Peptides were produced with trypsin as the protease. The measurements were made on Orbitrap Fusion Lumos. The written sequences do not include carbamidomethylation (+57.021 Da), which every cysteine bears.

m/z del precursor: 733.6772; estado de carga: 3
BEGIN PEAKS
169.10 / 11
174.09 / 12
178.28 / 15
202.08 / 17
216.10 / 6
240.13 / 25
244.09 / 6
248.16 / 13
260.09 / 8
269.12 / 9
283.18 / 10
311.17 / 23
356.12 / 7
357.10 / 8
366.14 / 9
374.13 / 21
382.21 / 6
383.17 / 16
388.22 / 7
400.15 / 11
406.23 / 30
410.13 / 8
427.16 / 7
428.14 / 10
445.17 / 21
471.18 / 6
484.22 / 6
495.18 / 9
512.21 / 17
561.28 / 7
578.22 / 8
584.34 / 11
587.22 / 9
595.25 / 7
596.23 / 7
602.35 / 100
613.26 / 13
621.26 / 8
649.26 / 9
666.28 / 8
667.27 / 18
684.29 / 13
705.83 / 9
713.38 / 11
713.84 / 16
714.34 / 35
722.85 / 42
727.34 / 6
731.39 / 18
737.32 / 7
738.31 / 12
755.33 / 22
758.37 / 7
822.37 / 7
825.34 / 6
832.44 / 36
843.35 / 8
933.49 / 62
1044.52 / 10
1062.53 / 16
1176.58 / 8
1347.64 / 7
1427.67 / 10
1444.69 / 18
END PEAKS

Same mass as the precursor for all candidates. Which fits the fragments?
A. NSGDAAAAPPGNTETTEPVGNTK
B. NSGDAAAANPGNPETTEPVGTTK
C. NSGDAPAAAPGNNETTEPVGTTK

C, which is NSGDAPAAAPGNNETTEPVGTTK. In terms of matched b and y ions, the counts are 9 for A, 10 for B and 18 for C.

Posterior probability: 99%
Peak identities: AP internal at 169.10, a_2 at 174.09, b_2 at 202.08, NE-CO internal at 216.10, APA internal at 240.13, NE internal at 244.09, y_2 at 248.16, SGD internal at 260.09, PGN internal at 269.12, APAA internal at 311.17, b_4-H2O at 356.12, b_4-NH3 at 357.10, b_4 at 374.13, PGNN internal at 383.17, y_4-H2O at 388.22, y_4 at 406.23, b_5-H2O at 427.16, b_5-NH3 at 428.14, b_5 at 445.17, PGNNE internal at 512.21, y_6-H2O at 584.34, b_7-H2O at 595.25, b_7-NH3 at 596.23, y_6 at 602.35, b_7 at 613.26, b_8-H2O at 666.28, b_8-NH3 at 667.27, b_8 at 684.29, y_7-H2O at 713.38, y_14-H2O(2+) at 713.84, y_14-NH3(2+) at 714.34, y_14(2+) at 722.85, a_9 at 727.34, y_7 at 731.39, b_9-H2O at 737.32, b_9-NH3 at 738.31, b_9 at 755.33, y_15(2+) at 758.37, y_8 at 832.44, y_9 at 933.49, y_10-H2O at 1044.52, y_10 at 1062.53, y_11 at 1176.58, y_13 at 1347.64, y_14-NH3 at 1427.67, y_14 at 1444.69